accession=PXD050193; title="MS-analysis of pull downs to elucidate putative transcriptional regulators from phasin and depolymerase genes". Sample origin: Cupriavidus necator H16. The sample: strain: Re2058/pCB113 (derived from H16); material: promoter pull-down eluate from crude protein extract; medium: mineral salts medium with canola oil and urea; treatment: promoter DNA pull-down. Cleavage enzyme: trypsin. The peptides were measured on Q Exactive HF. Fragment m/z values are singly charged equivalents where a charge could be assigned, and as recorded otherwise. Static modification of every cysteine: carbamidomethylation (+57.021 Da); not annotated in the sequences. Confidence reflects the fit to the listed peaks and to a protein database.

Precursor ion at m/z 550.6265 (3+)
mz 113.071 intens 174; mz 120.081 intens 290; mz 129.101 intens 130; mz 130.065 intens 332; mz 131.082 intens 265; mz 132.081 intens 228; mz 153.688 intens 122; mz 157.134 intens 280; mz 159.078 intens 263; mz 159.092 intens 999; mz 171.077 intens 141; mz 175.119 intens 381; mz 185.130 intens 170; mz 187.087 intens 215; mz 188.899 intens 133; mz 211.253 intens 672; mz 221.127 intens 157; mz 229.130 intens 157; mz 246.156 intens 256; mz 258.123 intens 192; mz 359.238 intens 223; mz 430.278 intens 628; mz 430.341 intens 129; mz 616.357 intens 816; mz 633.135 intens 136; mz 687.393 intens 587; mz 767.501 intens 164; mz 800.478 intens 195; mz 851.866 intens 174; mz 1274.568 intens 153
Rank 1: GTSTFDGLALAWAIAR [firm]
Formula: C75H116N20O22
Calculated mass: 1648.8573 Da
Precursor error: +0.2 ppm
Intensity explained: 65%
Bonds covered: 8 of 15
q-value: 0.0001
Source protein: DNA mismatch repair protein MutS (mutS, Q0KCC0)
Precursor neutral mass: 1648.858 Da
Stretches of unproven order: G1-T2, S3-A9
Fragment matches: 120.081 imm(F), 131.082 a2, 157.134 int(LA-CO), 159.078 b2, 159.092 imm(W), 175.119 y1, 185.130 int(LA), 229.130 y2-NH3, 246.156 y2, 258.123 int(AW), 359.238 y3, 430.278 y4, 616.357 y5, 687.393 y6, 800.478 y7